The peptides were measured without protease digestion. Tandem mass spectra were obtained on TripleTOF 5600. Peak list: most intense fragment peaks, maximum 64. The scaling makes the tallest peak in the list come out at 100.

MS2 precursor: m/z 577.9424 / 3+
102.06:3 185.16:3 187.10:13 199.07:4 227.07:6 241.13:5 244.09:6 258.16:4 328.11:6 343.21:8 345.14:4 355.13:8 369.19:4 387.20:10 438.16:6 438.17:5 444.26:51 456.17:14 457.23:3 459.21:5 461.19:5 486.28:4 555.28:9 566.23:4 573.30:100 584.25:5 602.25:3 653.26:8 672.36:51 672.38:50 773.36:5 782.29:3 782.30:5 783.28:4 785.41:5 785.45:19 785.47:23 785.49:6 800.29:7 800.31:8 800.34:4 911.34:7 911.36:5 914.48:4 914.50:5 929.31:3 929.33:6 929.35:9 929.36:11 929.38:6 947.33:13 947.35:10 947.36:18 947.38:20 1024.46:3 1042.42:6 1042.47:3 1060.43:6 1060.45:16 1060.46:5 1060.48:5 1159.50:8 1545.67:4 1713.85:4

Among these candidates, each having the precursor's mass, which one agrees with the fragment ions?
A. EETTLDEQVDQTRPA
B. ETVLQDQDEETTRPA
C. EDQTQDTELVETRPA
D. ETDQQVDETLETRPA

C

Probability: 99%
Peak assignments:
  102.06 a1
  187.10 y2
  227.07 b2-H2O
  244.09 internal-DQ
  258.16 internal-TR
  343.21 y3
  345.14 a3
  355.13 b3-H2O
  369.19 internal-ETR-H2O
  387.20 internal-ETR
  444.26 y4
  456.17 b4-H2O
  459.21 internal-DTEL
  555.28 y5-H2O
  573.30 y5
  584.25 b5-H2O
  602.25 b5
  672.38 y6
  773.36 b13(2+)
  785.45 y7
  800.31 b7-H2O
  914.50 y8
  929.35 b8-H2O
  947.36 b8
  1042.42 b9-H2O
  1060.43 b9
  1159.50 b10
  1545.67 b13